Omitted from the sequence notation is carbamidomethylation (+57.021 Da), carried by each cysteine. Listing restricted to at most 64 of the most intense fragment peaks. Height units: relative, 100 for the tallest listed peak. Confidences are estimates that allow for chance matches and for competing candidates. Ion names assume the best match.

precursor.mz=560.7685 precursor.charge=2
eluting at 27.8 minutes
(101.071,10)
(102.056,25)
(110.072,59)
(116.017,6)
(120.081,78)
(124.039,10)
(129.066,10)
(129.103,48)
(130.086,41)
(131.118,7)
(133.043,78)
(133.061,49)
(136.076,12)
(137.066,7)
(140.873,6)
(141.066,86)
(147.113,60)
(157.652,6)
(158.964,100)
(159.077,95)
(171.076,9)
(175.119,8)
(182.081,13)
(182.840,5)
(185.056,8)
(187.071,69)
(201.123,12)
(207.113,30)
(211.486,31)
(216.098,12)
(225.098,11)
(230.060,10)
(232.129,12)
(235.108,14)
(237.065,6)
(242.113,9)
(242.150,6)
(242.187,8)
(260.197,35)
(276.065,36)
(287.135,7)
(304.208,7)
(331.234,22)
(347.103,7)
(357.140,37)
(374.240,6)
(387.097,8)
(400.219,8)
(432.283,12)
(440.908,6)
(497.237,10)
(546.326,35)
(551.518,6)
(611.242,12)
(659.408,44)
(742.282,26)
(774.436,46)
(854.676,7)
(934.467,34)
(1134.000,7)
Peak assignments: 147.113 is y1, 260.197 is y2, 331.234 is y3, 432.283 is y4, 546.326 is y5, 659.408 is y6, 774.436 is y7, 934.467 is y8, 187.071 is b2, 347.103 is b3, 129.103 is y1-H2O, 130.086 is y1-NH3, 242.187 is y2-H2O, 159.077 is a2, 287.135 is NTA internal, 400.219 is LNTA internal, 102.056 is immonium E, 133.043 is immonium C(cam)
First choice: GECDLNTALK (very high, 99%)
Mods: only the fixed ones; Elemental formula: C45H77N13O18S; Theoretical neutral mass: 1119.5230 Da; Precursor error: -0.5 ppm; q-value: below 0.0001; From protein: Pleiotrophin (PTN, P21246); Organism: Homo sapiens; Neutral mass: 1119.522 Da

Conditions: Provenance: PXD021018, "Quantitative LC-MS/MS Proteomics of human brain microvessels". Species of origin: Homo sapiens. Brain microvessel protein solubilised with sodium deoxycholate, FASP digestion with Lys-C and trypsin, C18 desalting; 180 min reversed-phase gradient on UltiMate 3000 nanoLC coupled to Q Exactive HF, positive mode data-dependent acquisition. Experimental condition: material: brain microvessels; extract: tryptic peptides (FASP). Enzymatic digestion was performed using trypsin. Tandem mass spectra were obtained on Q Exactive HF by means of HCD fragmentation.